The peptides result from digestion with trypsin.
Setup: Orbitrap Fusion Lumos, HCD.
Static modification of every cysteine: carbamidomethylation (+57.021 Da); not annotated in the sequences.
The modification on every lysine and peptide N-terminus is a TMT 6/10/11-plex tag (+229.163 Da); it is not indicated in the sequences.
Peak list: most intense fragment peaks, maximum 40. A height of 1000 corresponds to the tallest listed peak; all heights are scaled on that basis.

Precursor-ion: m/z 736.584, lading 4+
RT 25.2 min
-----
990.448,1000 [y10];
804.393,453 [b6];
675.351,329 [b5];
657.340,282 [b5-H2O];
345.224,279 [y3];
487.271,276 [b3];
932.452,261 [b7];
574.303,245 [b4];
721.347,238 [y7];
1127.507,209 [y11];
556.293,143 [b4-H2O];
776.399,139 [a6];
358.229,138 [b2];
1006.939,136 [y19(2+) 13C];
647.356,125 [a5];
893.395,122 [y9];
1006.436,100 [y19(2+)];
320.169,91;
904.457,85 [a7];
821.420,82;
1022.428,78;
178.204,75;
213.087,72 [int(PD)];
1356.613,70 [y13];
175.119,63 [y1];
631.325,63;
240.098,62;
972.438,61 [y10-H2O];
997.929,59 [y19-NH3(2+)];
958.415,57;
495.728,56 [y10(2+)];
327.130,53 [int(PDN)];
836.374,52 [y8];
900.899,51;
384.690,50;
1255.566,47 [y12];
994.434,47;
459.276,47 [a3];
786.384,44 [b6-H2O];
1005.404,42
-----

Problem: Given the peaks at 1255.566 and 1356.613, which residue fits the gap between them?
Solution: The observed gap, 101.047, agrees with the residue mass of threonine (T), 101.048.

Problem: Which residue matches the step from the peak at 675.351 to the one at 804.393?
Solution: A difference of 129.042 is observed; it matches glutamate (E), residue mass 129.043.

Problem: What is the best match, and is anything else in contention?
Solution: GAESTEQPDNSNQTQHPGDSSSDGLR
How sure: confident
Other contenders: n/a

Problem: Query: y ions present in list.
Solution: y1, y3, y7, y8, y9, y10, y11, y12, y13 and y19.